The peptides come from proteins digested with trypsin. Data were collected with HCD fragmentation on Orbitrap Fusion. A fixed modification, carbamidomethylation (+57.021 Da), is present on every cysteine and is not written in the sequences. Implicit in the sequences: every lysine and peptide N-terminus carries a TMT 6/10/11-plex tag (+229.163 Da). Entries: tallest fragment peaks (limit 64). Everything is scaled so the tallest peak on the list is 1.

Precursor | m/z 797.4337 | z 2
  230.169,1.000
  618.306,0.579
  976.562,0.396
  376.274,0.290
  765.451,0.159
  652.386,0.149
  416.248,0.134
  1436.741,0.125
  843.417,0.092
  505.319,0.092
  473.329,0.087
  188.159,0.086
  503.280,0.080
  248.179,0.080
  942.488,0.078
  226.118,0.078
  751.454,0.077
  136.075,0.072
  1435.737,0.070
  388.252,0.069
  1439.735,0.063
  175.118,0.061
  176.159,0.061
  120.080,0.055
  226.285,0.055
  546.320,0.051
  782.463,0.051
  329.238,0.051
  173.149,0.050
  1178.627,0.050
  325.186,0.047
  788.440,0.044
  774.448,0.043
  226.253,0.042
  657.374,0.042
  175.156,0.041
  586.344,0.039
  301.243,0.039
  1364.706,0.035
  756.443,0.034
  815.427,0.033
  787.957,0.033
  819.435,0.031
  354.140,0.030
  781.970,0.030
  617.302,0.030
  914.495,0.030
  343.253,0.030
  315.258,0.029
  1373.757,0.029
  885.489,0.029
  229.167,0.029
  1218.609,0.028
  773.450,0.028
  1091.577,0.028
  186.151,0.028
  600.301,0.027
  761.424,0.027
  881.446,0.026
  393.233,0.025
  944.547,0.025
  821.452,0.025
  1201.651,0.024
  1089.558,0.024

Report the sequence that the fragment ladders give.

Precursor record: m/z 797.4337 | charge 2+ | neutral mass 1592.853 Da.

We read the y series from the C-terminus, starting from water plus a proton (19.018):
y1 376.274: +357.256 = K(+229.16)
y2 505.319: +129.045 = E
y3 652.386: +147.067 = F
y4 751.454: +99.068 = V
y6 976.562: +225.108 = possibly P + Q (order not shown)
y7 1091.577: +115.015 = D
y8 1178.627: +87.050 = S
End of the y ladder to MH+: 415.23 = W with the terminal +229.16

Here is the b series, read from the N-terminus and starting from a proton (1.007):
b1 416.248: +415.241 = W with the terminal +229.16
b2 503.280: +87.032 = S
b3 618.306: +115.026 = D
b5 843.417: +225.111 = possibly P + Q (order not shown)
b6 942.488: +99.071 = V
b7 1089.558: +147.070 = F
b8 1218.609: +129.051 = E
Gap between the last b ion and the whole peptide (MH+, less water): 357.24 = K(+229.16)

Result: WSD{225.111}VFEK, incomplete where a mass is shown.

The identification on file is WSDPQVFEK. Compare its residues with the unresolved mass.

The gap of 225.111 is PQ, calculated 225.111.
Total: 1592.860 Da calculated, 1592.853 Da from the precursor.

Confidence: 99%
Ions assigned: whole tag at 230.169, b3 at 618.306, y6 at 976.562, y1 at 376.274, y3 at 652.386, b1 at 416.248, b5 at 843.417, y2 at 505.319, b2 at 503.280, b6 at 942.488, internal PQ at 226.118, y4 at 751.454, a1 at 388.252, imm. F at 120.080, y8 at 1178.627, internal PQV at 325.186, precursor-H2O++ at 788.440, a5 at 815.427, a6 at 914.495, b8 at 1218.609, y7 at 1091.577, b3-H2O at 600.301, b7 at 1089.558